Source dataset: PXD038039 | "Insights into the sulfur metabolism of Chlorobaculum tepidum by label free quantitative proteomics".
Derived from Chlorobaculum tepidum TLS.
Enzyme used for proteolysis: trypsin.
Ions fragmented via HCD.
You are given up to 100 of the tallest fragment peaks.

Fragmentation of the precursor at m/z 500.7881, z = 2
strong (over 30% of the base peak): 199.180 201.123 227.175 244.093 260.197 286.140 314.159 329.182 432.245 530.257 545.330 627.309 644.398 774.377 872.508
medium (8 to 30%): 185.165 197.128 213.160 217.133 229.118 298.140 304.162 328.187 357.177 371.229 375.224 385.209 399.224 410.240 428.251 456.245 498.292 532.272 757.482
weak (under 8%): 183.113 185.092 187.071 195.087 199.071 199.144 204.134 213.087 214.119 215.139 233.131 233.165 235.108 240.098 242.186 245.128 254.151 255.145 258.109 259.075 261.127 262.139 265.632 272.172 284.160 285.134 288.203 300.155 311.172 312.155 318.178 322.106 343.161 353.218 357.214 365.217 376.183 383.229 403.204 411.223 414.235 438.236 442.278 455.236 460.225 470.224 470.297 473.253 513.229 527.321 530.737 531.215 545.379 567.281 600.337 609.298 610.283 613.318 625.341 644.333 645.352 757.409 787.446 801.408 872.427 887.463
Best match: GADLVIGDIK
Estimated probability: 99%
Mods: none; Elemental formula: C44H77N11O15; Theoretical neutral mass: 999.5601 Da; Matched intensity: 48%; Bonds covered: 7 of 9; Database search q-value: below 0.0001; From protein: 3-oxoacyl-[acyl-carrier-protein] reductase (fabG, Q8KAP0); Residues: 28-37; Order taken from the database: G1-A2, I9-K10
What each peak is: y2 +IK 260.197; y3 +D 375.224; y4 +G 432.245; y5 +I 545.330; y6 +V 644.398; y7 +L 757.482; y8 +D 872.508; b3 +GAD 244.093; b4 +L 357.177; b5 +V 456.245; y2-H2O 242.186; y3-H2O 357.214; y4-H2O 414.235; y5-H2O 527.321; b5-H2O 438.236; a4 329.182; a5 428.251; internal-IGD 286.140; internal-ADL 300.155; internal-DLV 328.187; internal-VIGD 385.209; internal-ADLV 399.224
Probable co-eluting peptide: LLFPPEER (2+), giving b2 227.175; y2 304.162; y4 530.257; y5 627.309; y6 774.377; y7 887.463